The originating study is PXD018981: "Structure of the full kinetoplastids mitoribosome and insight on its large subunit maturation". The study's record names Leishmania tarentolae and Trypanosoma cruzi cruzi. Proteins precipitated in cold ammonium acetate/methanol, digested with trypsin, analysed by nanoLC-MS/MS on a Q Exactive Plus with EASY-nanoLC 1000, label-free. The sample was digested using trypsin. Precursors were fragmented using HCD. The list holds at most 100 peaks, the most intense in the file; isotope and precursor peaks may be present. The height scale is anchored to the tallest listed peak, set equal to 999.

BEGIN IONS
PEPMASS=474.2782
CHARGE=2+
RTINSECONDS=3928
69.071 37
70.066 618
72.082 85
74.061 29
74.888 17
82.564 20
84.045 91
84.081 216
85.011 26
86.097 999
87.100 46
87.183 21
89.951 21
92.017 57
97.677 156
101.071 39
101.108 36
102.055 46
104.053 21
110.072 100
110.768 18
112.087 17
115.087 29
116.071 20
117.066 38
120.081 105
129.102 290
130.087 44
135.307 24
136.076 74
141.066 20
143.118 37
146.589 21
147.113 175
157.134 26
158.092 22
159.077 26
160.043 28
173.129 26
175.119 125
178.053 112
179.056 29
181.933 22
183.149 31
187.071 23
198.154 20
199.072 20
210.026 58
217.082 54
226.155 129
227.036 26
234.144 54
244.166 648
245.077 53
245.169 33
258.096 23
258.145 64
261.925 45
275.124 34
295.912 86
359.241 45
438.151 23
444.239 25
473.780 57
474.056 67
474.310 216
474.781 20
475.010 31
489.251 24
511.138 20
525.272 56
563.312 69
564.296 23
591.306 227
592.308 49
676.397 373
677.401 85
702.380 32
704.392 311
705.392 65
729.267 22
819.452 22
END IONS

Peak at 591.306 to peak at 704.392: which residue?
Subtraction gives 113.086, which matches the residue mass of leucine or isoleucine (L/I) (113.084).

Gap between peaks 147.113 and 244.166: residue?
Delta = 97.053; match: proline (P) (residue mass 97.053).

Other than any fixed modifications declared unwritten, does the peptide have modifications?
No, none to report.

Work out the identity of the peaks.
y1	147.113
y2	244.166
b4	444.239
b5	591.306
b6	704.392
y1-H2O	129.102
y1-NH3	130.087
y2-H2O	226.155
a5	563.312
a6	676.397
P immonium	70.066
V immonium	72.082
K-NH3 immonium	84.081
L/I immonium	86.097
K immonium	101.108
M immonium	104.053
R-NH3 immonium	112.087
F immonium	120.081
L/I immonium isotope	87.100
y2 isotope	245.169
b5 isotope	592.308
a6 isotope	677.401
b6 isotope	705.392

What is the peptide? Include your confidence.
RMVGFIPK, probable, 90%

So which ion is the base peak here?
m/z 86.097: L/I immonium, the immonium ion of leucine or isoleucine.